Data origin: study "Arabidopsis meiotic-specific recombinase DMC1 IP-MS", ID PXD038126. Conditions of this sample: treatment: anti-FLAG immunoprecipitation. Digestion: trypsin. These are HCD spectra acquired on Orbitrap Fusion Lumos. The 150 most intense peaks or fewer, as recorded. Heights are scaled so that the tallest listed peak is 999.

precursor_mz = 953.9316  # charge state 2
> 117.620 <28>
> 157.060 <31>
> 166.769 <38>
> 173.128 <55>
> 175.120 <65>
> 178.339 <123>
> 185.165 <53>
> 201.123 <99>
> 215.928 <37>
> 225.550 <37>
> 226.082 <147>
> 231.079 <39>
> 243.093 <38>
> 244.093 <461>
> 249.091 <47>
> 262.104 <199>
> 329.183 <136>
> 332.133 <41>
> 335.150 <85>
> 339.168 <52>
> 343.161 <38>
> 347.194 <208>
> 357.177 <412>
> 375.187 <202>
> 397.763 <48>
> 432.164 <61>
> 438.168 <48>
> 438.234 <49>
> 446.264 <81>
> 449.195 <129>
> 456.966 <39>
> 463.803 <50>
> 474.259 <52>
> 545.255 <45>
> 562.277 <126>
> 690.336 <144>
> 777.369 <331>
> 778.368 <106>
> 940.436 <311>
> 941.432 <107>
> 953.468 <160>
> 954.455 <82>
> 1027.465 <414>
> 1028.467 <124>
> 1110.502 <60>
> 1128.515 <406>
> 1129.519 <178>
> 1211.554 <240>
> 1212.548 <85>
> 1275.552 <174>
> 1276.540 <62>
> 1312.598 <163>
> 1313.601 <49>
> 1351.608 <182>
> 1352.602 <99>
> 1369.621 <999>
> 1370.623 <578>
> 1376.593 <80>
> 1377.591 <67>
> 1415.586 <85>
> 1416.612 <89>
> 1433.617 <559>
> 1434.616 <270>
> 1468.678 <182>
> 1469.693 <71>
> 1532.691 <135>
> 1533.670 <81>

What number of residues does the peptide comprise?
Number of residues: 18.

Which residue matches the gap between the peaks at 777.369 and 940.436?
Observed difference: 163.067. Matching residue: tyrosine (Y). Residue mass: 163.063.

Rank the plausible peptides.
SSSLVGTM(ox)TSYSGALNC(cam)R, firm

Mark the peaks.
b2-H2O	157.06
SL-CO internal	173.13
y1	175.12
SL internal	201.12
TM(ox)-H2O internal	231.08
b3-H2O	244.09
TM(ox) internal	249.09
b3	262.10
SGAL internal	329.18
y2	335.15
a4	347.19
b4-H2O	357.18
b4	375.19
y3-NH3	432.16
a5	446.26
y3	449.20
b5	474.26
y4-NH3	545.26
y4	562.28
y6	690.34
y7	777.37
y7 isotope	778.37
y8	940.44
y8 isotope	941.43
y9	1027.47
y9 isotope	1028.47
y10-H2O	1110.50
y10	1128.52
y10 isotope	1129.52
y11-CH4SO	1211.55
y11-CH4SO isotope	1212.55
y11	1275.55
y12-CH4SO	1312.60
y12-CH4SO isotope	1313.60
y13-CH4SO	1369.62
y13-CH4SO isotope	1370.62
y12	1376.59
y12 isotope	1377.59
y13-NH3	1416.61
y13	1433.62
y13 isotope	1434.62
y14	1532.69

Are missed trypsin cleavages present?
None.

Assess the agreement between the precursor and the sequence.
The error is -3.9 ppm, given a calculated m/z of 953.9353.